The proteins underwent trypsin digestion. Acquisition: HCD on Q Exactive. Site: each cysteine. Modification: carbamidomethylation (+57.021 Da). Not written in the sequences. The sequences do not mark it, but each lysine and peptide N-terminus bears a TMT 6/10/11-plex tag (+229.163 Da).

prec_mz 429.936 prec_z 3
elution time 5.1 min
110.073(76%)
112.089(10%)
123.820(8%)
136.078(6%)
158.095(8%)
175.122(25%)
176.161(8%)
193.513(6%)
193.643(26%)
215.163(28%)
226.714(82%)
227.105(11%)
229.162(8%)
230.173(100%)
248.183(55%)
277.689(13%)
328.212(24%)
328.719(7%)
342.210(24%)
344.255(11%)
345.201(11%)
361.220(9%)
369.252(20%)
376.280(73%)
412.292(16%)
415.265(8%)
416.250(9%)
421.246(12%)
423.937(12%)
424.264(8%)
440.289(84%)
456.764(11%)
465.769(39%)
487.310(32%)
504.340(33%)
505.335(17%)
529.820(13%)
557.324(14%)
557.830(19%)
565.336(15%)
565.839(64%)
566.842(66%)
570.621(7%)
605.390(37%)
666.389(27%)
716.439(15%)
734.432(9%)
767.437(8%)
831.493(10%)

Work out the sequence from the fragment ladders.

Given a precursor m/z of 429.936 and a charge of 3+, the neutral mass equals 1286.786 Da.

y ladder, read from the C-terminal end, beginning with water plus a proton (19.018):
y1 376.280: +357.262 = K(+229.16)
y2 504.340: +128.060 = Q
y3 605.390: +101.050 = T
y4 734.432: +129.042 = E
y5 831.493: +97.061 = P
Last y -> MH+ (whole peptide): 456.30 = a gap (could be A + R, or L/I + N, or Q + V, after taking off the terminal +229.16, in either order)

Partial sequence: (456.30 Da)PETQK.

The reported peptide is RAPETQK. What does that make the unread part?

The gap of 456.30 is (+229.16)-RA, calculated 456.301.
Its calculated mass is 1286.771 Da, and the precursor gives 1286.786.

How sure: 0.99
What each peak is:
| m/z | ion |
|---|---|
| 376.280 | y1 |
| 504.340 | y2 |
| 605.390 | y3 |
| 734.432 | y4 |
| 831.493 | y5 |
| 416.250 | y5++ |
| 193.643 | b1++ |
| 229.162 | b2++ |
| 277.689 | b3++ |
| 342.210 | b4++ |
| 456.764 | b6++ |
| 487.310 | y2-NH3 |
| 440.289 | b2-NH3 |
| 666.389 | b4-NH3 |
| 767.437 | b5-NH3 |
| 423.937 | precursor-H2O+++ |
| 424.264 | precursor-NH3+++ |
| 112.089 | imm(R-NH3) |
| 230.173 | intact tag |
| 505.335 | y2 isotope |